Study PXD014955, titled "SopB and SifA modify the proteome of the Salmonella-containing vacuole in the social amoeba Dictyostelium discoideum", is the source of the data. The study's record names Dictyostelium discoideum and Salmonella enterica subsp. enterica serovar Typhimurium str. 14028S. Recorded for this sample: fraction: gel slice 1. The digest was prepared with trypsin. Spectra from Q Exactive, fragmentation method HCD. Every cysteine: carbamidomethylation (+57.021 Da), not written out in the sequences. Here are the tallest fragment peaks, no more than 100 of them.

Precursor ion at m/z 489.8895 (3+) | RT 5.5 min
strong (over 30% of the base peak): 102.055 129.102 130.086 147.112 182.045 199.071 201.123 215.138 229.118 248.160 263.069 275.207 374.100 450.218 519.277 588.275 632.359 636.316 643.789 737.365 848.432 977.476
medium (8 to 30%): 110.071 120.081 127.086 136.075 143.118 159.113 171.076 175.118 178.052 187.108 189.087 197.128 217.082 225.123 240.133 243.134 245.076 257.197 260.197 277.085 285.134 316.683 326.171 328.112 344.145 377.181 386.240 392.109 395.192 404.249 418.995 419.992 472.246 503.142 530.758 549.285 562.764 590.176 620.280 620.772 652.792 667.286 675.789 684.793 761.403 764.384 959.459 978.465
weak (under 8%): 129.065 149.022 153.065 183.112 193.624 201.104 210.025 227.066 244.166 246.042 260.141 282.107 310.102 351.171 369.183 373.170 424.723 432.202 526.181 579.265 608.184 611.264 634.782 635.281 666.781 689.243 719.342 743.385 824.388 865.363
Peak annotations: 147.11 (y1 +K); 275.21 (y2 +K); 404.25 (y3 +E); 519.28 (y4 +D); 260.14 (y4++); 632.36 (y5 +L); 316.68 (y5++); 761.40 (y6 +E); 848.43 (y7 +S); 424.72 (y7++); 977.48 (y8 +E); 562.76 (y9++ +M[Oxidation]); 684.79 (y11++ +ED); 229.12 (b2 +VE); 344.15 (b3 +D); 129.10 (y1-H2O); 130.09 (y1-NH3); 257.20 (y2-H2O); 386.24 (y3-H2O); 193.62 (y3-H2O++); 743.39 (y6-H2O); 959.46 (y8-H2O); 530.76 (y9-CH4SO++); 611.26 (y10-H2O++); 652.79 (y11-CH4SO++); 675.79 (y11-H2O++); 689.24 (b6-H2O); 201.12 (a2); 373.17 (int DEK); 374.10 (int EDM[Oxidation]-H2O); 392.11 (int EDM[Oxidation]); 102.06 (imm E)
Proposed peptides:
1) VEDM[Oxidation]ESELDEKK (confidence 99%)
Modified residues: oxidation on M4
Chemical formula: C59H98N14O27S
Calculated mass: 1466.6447 Da
Error: +1.4 ppm
Protein match: Myosin-2 heavy chain (mhcA, P08799)
Protein's organism: Dictyostelium discoideum
Order taken from the database: none